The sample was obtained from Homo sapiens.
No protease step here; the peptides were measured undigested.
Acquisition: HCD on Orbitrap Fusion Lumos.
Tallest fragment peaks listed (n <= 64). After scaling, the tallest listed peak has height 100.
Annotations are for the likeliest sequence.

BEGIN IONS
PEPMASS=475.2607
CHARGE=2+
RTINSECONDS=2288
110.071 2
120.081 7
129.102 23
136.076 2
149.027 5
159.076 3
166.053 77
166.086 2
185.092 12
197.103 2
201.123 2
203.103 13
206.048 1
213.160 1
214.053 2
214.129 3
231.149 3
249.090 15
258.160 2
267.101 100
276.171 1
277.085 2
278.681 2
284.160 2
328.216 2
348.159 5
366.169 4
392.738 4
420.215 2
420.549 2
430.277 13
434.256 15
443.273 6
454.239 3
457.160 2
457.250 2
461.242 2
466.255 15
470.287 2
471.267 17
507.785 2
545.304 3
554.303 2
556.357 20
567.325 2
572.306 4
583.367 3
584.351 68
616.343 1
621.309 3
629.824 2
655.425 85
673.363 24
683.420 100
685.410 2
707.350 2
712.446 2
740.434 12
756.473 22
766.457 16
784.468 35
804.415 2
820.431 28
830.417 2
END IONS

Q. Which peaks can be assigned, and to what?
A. {"int(TG)": 159.076, "y1+": 166.053, "b2-NH3+": 197.103, "int(VT)": 201.123, "y2-CH4SO+": 203.103, "int(VL)": 213.160, "b2+": 214.129, "y2-H2O+": 249.090, "y2+": 267.101, "y3-H2O+": 348.159, "y3+": 366.169, "b8++": 392.738, "a5+": 443.273, "b5-NH3+": 454.239, "y4-H2O+": 461.242, "precursor-H2O++": 466.255, "b5+": 471.267, "a6+": 556.357, "b6-NH3+": 567.325, "b6+": 584.351, "a7+": 655.425, "b7+": 683.420, "a8+": 756.473, "b8-H2O+": 766.457, "b8+": 784.468}

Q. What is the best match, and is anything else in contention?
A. GRTGVLVTM[+15.9949]
Estimated confidence: 0.99
Lower-ranked matches: none
Likely also present: KFGADARAL/2 at m/z 474.77, with b2+ 276.171, y4+ 430.277, y5+ 545.304, y6+ 616.343, y7+ 673.363, y8+ 820.431